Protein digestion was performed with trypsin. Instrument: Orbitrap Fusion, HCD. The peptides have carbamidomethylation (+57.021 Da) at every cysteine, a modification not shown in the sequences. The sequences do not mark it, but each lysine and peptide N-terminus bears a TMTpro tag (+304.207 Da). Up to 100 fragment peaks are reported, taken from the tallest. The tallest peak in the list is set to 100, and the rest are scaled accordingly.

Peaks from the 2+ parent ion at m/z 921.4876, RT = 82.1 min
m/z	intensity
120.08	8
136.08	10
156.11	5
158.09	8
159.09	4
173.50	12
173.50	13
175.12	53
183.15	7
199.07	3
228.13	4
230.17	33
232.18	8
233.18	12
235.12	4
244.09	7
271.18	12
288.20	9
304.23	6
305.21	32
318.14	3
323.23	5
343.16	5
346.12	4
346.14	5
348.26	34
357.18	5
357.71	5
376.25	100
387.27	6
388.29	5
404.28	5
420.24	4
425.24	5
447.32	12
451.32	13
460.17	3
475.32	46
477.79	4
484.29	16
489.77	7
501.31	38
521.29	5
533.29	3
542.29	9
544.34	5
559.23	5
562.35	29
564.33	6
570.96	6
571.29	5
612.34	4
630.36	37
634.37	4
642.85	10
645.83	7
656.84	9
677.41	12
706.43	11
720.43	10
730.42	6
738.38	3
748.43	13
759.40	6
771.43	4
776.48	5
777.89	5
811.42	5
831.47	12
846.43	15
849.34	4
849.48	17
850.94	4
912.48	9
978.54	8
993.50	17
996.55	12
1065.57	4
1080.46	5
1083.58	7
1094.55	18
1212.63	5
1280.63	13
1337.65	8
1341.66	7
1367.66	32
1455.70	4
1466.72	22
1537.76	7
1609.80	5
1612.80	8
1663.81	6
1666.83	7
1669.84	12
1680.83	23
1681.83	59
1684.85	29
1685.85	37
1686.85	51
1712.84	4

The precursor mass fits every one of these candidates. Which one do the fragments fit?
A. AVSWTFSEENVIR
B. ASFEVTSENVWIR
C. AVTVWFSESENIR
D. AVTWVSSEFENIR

Candidate A. Matched b and y ion counts: 22 for A, 4 for B, 6 for C and 6 for D.

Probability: 0.99
Peak annotations: imm(F) (120.08) | y1-NH3 (158.09) | imm(W) (159.09) | y1 (175.12) | int(EN) (244.09) | y2-NH3 (271.18) | y2 (288.20) | tag ion (305.21) | int(ENV) (343.16) | int(SEE) (346.12) | a1 (348.26) | b1 (376.25) | y3 (387.27) | a2 (447.32) | int(SEEN) (460.17) | b2 (475.32) | y4-NH3 (484.29) | y4 (501.31) | b3-H2O (544.34) | b3 (562.35) | y5-H2O (612.34) | y5 (630.36) | a4 (720.43) | b4-H2O (730.42) | b4 (748.43) | y6 (759.40) | b5-H2O (831.47) | y7 (846.43) | b5 (849.48) | prec-H2O(2+) (912.48) | b6-H2O (978.54) | y8 (993.50) | b6 (996.55) | b7-H2O (1065.57) | b7 (1083.58) | y9 (1094.55) | b8 (1212.63) | y10 (1280.63) | b9 (1341.66) | y11 (1367.66) | b10 (1455.70) | y12 (1466.72)